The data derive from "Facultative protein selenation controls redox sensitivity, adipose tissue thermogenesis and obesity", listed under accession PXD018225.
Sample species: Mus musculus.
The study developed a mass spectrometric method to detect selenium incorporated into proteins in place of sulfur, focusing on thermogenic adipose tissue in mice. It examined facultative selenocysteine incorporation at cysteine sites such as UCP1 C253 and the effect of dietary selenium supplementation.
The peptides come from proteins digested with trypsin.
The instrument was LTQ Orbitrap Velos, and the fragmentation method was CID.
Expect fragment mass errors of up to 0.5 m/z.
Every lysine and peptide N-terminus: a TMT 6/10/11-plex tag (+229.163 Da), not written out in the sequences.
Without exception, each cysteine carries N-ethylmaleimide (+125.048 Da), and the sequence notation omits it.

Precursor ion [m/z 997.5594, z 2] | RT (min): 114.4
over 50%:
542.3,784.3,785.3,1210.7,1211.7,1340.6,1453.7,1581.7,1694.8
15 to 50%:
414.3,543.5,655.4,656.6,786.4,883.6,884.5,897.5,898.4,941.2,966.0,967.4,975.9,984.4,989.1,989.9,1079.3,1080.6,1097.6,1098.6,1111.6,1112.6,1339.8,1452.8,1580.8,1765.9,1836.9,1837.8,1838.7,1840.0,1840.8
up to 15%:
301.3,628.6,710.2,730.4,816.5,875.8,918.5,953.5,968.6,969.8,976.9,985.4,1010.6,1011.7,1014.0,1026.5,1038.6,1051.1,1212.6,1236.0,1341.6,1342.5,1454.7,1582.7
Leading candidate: ALQLCTLLPYYSVR [secure, 99%]
Formula: C90[13C]4H149N20[15N]O24S | Precursor mass error: +6.7 ppm | Residues whose order the peaks leave open: P9-R14
Peaks accounted for:
301.3: b1
414.3: b2
542.3: b3
543.5: b3 isotope
655.4: b4
784.3: y6
883.6: b5
884.5: b5 isotope
897.5: y7
967.4: b6-NH3
984.4: b6
985.4: b6 isotope
1010.6: y8
1080.6: b7-NH3
1097.6: b7
1111.6: y9
1210.7: b8
1339.8: y10
1452.8: y11
1580.8: y12